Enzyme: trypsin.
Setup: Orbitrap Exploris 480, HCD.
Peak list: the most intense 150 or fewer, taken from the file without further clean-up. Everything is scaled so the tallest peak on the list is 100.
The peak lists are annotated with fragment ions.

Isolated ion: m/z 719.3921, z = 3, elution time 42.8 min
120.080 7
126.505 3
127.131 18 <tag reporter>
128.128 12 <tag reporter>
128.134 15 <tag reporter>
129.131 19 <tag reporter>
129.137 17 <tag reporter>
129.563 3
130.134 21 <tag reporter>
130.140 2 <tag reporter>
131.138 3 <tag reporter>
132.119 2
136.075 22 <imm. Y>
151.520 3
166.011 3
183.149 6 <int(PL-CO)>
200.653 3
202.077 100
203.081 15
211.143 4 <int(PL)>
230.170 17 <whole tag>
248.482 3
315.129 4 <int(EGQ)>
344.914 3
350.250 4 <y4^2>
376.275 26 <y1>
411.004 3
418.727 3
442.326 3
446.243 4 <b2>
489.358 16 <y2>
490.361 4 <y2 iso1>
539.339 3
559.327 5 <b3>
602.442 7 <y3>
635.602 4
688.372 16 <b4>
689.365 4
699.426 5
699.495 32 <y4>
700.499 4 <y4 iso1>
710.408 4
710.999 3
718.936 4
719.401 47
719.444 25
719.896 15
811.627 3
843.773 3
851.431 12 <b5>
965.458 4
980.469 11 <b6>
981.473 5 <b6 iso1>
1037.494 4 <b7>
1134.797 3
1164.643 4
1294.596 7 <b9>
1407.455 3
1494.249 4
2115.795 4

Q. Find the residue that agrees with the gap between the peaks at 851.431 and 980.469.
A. That is a gap of 129.038, so it matches glutamate (E) (residue mass 129.043).

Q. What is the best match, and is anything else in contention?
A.
1. (tmt)-DTIEYEGQEYPLIK(tmt) (99%)

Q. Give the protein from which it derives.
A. Large ribosomal subunit protein bL31B (rpmE2, A0A1N7QWA3, Chryseobacterium gambrini), residues 34 to 47; number of other genes with the same peptide: 1.

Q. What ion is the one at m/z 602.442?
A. At m/z 602.442: y3, corresponding to the last 3 residues (LIK), charge 1+.

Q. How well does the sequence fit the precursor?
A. Theoretical m/z = 719.3891, thus error = +4.2 ppm.

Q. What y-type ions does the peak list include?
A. y1, y2, y3 and y4.